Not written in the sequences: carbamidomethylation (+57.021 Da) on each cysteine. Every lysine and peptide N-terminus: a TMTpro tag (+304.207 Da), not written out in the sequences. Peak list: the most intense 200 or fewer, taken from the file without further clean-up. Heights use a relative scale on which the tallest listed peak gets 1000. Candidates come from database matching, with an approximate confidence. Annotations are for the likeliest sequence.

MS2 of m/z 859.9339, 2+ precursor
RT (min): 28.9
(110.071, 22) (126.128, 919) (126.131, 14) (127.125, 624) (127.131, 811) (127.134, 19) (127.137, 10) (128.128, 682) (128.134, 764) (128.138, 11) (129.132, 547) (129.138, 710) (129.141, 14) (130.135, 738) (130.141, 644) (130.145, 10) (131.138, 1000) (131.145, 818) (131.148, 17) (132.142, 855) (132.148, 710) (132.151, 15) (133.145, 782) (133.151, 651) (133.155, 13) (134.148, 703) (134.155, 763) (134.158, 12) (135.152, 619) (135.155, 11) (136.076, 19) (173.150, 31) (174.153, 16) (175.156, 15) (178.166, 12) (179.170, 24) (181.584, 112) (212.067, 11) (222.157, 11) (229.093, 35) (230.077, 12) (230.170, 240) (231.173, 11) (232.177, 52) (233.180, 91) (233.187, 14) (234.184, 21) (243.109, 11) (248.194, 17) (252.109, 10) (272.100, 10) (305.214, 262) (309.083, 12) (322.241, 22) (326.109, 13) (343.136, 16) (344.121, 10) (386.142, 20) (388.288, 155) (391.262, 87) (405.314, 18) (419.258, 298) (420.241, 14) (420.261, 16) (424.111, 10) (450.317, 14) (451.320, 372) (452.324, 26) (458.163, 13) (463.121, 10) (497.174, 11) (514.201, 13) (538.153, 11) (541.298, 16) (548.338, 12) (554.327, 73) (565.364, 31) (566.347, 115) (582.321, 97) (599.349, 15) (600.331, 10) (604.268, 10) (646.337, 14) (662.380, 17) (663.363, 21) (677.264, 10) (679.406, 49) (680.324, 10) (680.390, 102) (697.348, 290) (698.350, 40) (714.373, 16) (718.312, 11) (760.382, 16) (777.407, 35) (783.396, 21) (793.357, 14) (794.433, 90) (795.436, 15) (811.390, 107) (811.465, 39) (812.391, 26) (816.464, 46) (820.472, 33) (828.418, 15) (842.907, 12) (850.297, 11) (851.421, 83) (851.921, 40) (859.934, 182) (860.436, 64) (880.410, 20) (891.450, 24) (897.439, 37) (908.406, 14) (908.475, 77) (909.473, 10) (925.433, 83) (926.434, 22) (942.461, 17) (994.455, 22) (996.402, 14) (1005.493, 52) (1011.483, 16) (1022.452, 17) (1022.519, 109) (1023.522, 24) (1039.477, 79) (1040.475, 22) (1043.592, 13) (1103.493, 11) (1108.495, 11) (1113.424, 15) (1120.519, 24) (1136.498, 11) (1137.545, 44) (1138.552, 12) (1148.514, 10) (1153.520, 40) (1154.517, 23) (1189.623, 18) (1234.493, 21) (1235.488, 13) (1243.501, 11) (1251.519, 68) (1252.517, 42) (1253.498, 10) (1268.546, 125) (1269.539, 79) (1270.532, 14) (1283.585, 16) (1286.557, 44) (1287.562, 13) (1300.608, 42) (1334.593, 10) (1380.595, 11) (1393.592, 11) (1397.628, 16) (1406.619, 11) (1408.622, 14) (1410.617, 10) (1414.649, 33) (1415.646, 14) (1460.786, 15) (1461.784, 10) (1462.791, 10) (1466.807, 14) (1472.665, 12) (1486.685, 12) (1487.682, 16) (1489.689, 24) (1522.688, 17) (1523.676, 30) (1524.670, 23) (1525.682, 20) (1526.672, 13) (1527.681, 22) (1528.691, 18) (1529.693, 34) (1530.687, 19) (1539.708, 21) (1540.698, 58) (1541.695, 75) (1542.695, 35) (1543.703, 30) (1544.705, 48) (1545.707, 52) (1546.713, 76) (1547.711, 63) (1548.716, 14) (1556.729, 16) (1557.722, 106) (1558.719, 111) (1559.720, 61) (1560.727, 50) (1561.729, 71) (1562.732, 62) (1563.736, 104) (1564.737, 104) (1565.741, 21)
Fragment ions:
126.128	reporter ion
126.131	reporter ion
127.125	reporter ion
127.131	reporter ion
127.134	reporter ion
127.137	reporter ion
128.128	reporter ion
128.134	reporter ion
128.138	reporter ion
129.132	reporter ion
129.138	reporter ion
129.141	reporter ion
130.135	reporter ion
130.141	reporter ion
130.145	reporter ion
131.138	reporter ion
131.145	reporter ion
131.148	reporter ion
132.142	reporter ion
132.148	reporter ion
132.151	reporter ion
133.145	reporter ion
133.151	reporter ion
133.155	reporter ion
134.148	reporter ion
134.155	reporter ion
134.158	reporter ion
135.152	reporter ion
135.155	reporter ion
136.076	imm Y
229.093	NN internal
230.077	DN internal
305.214	whole tag
343.136	NNN internal
344.121	DNN internal
391.262	a1
419.258	b1
420.261	b1 M+1
451.320	y1
452.324	y1 M+1
458.163	DNNN internal
548.338	y2-H2O
554.327	a2
566.347	y2
582.321	b2
662.380	y3-H2O
663.363	y3-NH3
680.324	b3-NH3
680.390	y3
697.348	b3
698.350	b3 M+1
777.407	y4-NH3
783.396	a4
794.433	y4
795.436	y4 M+1
811.390	b4
812.391	b4 M+1
851.421	p-NH3(2+)
851.921	p-NH3(2+) M+1
859.934	p(2+)
860.436	p(2+) M+1
891.450	y5-NH3
897.439	a5
908.406	b5-NH3
908.475	y5
909.473	y5 M+1
925.433	b5
926.434	b5 M+1
1005.493	y6-NH3
1011.483	a6
1022.452	b6-NH3
1022.519	y6
1023.522	y6 M+1
1039.477	b6
1040.475	b6 M+1
1120.519	y7-NH3
1136.498	b7-NH3
1137.545	y7
1138.552	y7 M+1
1153.520	b7
1154.517	b7 M+1
1251.519	b8-NH3
1252.517	b8-NH3 M+1
1268.546	b8
1269.539	b8 M+1
1270.532	b8 M+2
1283.585	y8-NH3
1300.608	y8
Leading candidate: NYDNNNNDK
Probability correct: 0.99
Next best: n/a
Modifications: only the fixed ones
Theoretical neutral mass: 1717.8517 Da
Protein match: Uncharacterized protein (PF3D7_1104300, Q8IIV9)
Residues: 610-618
Protein's organism: Plasmodium falciparum
Measured neutral mass: 1717.853 Da

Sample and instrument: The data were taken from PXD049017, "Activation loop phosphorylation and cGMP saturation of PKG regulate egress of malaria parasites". The sample was sourced from Plasmodium falciparum 3D7. Sample conditions: strain: 3D7; material: schizonts; treatment: compound 2 for 2 h then washout for 15 min; extract: phosphopeptides (SMOAC TiO2 and Fe-NTA), high pH reversed-phase fraction; tmt mix: PKG-GFP control, pkg T695A and pkg T695E lines (rapamycin treated), 3 biological x 2 technical replicates; fraction: 4. Digested with trypsin. MS instrument: Orbitrap Eclipse | fragmentation: HCD.